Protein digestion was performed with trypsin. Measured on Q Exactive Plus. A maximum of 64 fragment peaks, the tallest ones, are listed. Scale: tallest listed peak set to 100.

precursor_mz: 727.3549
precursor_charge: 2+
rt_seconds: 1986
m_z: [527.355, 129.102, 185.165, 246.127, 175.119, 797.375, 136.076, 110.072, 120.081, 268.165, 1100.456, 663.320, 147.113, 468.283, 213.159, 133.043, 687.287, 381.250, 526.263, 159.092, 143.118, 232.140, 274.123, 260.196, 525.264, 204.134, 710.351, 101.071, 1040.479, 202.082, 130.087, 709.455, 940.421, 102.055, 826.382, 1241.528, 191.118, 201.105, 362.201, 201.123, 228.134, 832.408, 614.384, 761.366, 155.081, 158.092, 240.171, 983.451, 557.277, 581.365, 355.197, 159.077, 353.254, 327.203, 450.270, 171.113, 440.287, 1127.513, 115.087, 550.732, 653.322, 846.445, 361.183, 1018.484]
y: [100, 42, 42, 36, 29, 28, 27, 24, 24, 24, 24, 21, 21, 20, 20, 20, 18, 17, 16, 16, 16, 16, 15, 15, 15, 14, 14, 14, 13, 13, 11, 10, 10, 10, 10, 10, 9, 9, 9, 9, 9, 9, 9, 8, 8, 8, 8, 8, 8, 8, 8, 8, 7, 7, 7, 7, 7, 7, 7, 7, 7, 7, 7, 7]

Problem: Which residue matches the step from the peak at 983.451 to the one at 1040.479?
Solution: Measured gap 57.028 versus residue mass 57.021: a match to glycine (G).

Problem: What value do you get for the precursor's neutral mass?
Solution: That works out to 1452.695 Da: (m/z − 1.00728) × 2.

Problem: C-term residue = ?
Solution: Lysine, symbol K.

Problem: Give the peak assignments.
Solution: 129.102 y1-H2O | 185.165 a2 | 797.375 y9 | 136.076 imm Y | 147.113 y1 | 213.159 b2 | 159.092 imm W | 525.264 y5 | 204.134 y2 | 710.351 y8 | 1040.479 y11 | 202.082 internal-SGG | 130.087 y1-NH3 | 362.201 y4 | 983.451 y10 | 327.203 b3 | 1127.513 y12 | 653.322 y7

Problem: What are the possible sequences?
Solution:
1. LVNSGWSGGAYGTGK | secure, 99%

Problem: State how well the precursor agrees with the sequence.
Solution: The calculated m/z equals 727.3571; accordingly, the error equals -3.1 ppm.